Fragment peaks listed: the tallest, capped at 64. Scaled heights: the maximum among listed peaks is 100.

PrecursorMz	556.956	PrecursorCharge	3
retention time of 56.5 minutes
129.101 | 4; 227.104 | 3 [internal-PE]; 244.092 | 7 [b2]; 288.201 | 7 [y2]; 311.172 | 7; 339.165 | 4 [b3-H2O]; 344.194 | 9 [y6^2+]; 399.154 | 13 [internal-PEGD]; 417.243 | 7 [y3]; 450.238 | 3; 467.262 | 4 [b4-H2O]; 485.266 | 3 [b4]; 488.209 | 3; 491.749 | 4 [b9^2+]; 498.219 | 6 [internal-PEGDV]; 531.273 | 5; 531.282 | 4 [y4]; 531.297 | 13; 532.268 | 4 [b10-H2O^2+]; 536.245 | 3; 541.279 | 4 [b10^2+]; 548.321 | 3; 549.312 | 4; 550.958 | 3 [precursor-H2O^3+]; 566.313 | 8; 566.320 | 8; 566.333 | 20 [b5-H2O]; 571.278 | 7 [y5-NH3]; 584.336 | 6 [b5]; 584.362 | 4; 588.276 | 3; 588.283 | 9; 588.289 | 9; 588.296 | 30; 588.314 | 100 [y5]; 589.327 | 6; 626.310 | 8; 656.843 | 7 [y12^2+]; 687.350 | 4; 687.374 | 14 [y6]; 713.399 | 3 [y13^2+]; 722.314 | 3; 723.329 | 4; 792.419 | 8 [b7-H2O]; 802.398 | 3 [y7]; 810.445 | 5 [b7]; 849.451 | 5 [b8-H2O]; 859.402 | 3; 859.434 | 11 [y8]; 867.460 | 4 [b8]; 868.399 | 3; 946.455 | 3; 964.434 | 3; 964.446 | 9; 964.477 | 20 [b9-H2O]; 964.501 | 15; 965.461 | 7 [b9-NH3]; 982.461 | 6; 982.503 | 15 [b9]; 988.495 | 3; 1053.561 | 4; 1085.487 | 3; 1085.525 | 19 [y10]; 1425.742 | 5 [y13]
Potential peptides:
#1 ENIKVPEGDVGNELR (confidence 99%)
Monoisotopic mass: 1667.8479 Da | Bond coverage: 11 of 14 | Protein: Eukaryotic translation initiation factor 5A (D915_004397, A0A4E0RZH4) | Residues: 139-153 | Taxon: Fasciola hepatica | Precursor neutral mass: 1667.846 Da | Residues the ladder does not order: E1-N2, P6-E7, L14-R15

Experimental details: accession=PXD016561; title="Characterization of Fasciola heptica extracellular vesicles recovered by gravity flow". Sample origin: Fasciola hepatica. Enzyme: trypsin.